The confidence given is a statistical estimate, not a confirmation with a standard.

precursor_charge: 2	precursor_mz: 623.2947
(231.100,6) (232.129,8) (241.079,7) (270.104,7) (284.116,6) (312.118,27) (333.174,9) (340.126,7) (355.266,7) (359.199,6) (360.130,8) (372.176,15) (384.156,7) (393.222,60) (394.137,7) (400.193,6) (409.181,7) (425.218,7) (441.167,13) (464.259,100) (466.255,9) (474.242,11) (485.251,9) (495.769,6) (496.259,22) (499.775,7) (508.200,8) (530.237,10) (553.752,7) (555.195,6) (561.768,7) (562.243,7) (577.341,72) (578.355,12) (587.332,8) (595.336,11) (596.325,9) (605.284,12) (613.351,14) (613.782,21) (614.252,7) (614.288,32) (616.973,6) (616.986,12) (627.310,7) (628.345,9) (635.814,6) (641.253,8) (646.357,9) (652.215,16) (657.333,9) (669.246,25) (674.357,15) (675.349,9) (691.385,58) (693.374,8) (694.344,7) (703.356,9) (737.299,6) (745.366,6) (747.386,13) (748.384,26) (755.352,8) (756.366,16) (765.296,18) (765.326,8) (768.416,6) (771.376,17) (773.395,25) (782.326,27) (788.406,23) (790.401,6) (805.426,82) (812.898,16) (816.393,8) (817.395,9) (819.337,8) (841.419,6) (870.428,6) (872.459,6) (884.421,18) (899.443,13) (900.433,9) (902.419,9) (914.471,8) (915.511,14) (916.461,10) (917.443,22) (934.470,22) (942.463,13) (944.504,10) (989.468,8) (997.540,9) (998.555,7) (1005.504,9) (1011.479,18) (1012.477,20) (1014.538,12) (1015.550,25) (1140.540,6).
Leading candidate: (pyro)-EEAENNLAAFR
Probability correct: 0.75
Also possible: another sequence or form, probability 0.25
Peak identities:
- y4+, 464.259
- y7+, 805.426
- y5+, 577.341
- y3+, 393.222
- y6+, 691.385
- precursor-H2O++, 614.288
- b3+, 312.118
- b7+, 782.326
- b6+, 669.246
- y7-NH3+, 788.406
- y8-NH3+, 917.443
- y8+, 934.470
- b7-NH3+, 765.296
- b6-NH3+, 652.215
- y6-NH3+, 674.357
- y8-H2O+, 916.461
- y9+, 1005.504
- b2+, 241.079
- b5+, 555.195

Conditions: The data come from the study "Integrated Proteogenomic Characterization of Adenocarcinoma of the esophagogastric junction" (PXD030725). In terms of species, the sample is from Homo sapiens. Recorded for this sample: material: esophagogastric junction tissue. Protease: trypsin. Mass spectrometer used: autoflex.